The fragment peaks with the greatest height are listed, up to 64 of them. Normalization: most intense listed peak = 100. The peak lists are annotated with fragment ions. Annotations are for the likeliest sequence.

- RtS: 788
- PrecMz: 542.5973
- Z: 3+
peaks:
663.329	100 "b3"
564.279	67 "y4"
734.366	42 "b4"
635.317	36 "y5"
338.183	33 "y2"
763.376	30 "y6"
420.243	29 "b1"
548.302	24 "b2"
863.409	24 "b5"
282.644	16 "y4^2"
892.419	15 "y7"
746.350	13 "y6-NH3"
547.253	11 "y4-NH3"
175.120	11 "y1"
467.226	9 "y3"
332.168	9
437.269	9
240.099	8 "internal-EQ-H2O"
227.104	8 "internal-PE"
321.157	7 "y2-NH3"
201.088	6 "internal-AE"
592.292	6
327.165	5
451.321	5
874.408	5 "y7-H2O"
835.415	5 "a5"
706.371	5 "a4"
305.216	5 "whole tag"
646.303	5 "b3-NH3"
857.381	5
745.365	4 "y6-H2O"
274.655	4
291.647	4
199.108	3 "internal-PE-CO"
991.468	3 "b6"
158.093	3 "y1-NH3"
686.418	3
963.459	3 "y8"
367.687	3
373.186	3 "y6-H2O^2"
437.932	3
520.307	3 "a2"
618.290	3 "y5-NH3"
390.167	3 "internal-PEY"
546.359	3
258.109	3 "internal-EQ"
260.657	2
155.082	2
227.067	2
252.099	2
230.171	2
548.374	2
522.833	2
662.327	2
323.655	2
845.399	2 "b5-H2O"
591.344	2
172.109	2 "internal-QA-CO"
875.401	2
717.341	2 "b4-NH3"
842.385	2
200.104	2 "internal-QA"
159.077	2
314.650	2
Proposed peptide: (+304.21)-DQDAEQAPEYR, 99%
Mods: a TMTpro tag on the N-terminus
Theoretical neutral mass: 1624.7654 Da
Mass error: +2.9 ppm
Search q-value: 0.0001
Protein match: Myelin-oligodendrocyte glycoprotein (Mog, Q61885)
Measured neutral mass: 1624.770 Da

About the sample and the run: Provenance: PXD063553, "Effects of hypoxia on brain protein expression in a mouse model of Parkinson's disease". Sample: Mus musculus. Substantia nigra lysed in urea/SDS EPPS buffer, reduced, alkylated, SP3 cleanup, Lys-C/trypsin digestion, TMTpro labelling and pooling; Fe-NTA phosphopeptide enrichment, flow-through for total proteome with basic reversed-phase fractionation; Orbitrap Fusion Lumos/Eclipse LC-MS/MS. Digested with trypsin. Fragmentation technique: HCD.